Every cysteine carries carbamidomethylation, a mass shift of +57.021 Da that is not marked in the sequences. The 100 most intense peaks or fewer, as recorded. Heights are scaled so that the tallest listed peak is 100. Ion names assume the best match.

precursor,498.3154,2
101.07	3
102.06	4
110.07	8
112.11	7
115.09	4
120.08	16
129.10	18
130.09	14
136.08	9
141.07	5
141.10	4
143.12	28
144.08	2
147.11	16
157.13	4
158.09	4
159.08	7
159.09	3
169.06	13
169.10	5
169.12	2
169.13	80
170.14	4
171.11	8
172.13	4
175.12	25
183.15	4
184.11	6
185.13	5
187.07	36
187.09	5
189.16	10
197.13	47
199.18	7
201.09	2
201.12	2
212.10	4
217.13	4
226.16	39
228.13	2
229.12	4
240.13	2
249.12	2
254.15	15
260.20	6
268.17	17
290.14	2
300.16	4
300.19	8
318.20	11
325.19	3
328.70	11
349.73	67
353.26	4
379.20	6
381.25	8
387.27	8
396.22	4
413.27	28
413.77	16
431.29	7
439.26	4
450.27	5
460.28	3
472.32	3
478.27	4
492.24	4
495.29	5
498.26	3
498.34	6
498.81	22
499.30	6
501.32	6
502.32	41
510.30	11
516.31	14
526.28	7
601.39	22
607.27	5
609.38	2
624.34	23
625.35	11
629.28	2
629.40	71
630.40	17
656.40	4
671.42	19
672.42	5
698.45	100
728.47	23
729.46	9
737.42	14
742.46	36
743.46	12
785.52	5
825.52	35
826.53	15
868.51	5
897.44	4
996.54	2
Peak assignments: [(175.12, "y1"), (387.27, "y3"), (516.31, "y4"), (629.40, "y5"), (728.47, "y6"), (825.52, "y7"), (413.27, "y7++"), (171.11, "b2"), (268.17, "b3"), (158.09, "y1-NH3"), (143.12, "a2"), (439.26, "internal-PVIE"), (102.06, "Imm-E"), (413.77, "y7++ iso1"), (630.40, "y5 iso1"), (729.46, "y6 iso1"), (826.53, "y7 iso1")]
Top hit: AVPVIELVR (prob. 99%)
Modified residues: none; Precursor mass error: -1.3 ppm; Intensity explained: 25%; Cleavages seen: 6 of 8; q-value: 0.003

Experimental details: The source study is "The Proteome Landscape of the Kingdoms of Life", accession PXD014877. The sample: organism: Gallus gallus; fraction: high-pH fraction 7. Digestion of the proteins employed trypsin. Instrument = Q Exactive; fragmentation = HCD.